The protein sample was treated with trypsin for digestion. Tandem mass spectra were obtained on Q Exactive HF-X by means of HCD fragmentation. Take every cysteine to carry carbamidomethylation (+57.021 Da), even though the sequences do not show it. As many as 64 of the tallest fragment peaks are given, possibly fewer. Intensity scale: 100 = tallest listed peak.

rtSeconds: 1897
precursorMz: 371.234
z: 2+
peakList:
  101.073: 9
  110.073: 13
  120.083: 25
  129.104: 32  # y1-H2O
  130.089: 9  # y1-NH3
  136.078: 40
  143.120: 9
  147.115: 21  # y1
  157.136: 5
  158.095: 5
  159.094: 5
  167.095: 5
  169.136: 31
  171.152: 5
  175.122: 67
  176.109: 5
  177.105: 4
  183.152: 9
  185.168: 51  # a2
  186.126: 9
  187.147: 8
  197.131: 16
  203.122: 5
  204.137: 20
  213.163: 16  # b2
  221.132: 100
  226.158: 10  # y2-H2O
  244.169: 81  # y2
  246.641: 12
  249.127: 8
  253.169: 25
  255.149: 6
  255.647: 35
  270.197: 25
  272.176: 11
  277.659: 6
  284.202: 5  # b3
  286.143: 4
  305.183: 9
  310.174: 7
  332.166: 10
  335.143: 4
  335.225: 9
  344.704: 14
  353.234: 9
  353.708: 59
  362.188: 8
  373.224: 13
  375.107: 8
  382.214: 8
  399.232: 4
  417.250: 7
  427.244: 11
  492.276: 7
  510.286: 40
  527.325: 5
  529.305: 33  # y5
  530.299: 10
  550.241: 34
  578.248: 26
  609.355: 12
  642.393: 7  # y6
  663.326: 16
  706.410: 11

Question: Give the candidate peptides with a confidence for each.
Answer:
  VIAVDPK | probable